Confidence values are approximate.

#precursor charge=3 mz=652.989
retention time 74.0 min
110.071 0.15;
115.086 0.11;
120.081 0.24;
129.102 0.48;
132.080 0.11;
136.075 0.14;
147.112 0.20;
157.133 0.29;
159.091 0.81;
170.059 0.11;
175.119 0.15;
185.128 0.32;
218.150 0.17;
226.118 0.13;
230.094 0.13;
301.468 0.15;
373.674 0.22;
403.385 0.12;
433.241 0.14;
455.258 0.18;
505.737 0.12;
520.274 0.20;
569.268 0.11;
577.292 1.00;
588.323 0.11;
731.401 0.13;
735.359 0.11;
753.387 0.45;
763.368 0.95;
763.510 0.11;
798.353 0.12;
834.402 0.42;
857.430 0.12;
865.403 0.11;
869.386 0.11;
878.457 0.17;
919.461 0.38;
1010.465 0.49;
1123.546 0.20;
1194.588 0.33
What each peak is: 147.112 = y1 +K; 218.150 = y2 +A; 433.241 = y4 +SQ; 520.274 = y5 +S; 577.292 = y6 +G; 763.368 = y7 +W; 834.402 = y8 +A; 185.128 = b2 +LA; 753.387 = b8; 1010.465 = b10 +PC(cam); 505.737 = b10++; 1123.546 = b11 +L; 1194.588 = b12 +A; 129.102 = y1-H2O; 373.674 = y7-NH3++; 157.133 = a2; 110.071 = imm. H; 159.091 = imm. W
Proposed peptide: LAVTSHGSPC(cam)LAWGSSQAK [confident, 99%]
Share of listed intensity explained: 69% | Bond coverage: 10 of 18 | Measured neutral mass: 1955.945 Da

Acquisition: Sample origin: Sus scrofa domesticus. Proteins were proteolysed with trypsin. Instrument: Q Exactive HF (fragmentation by HCD).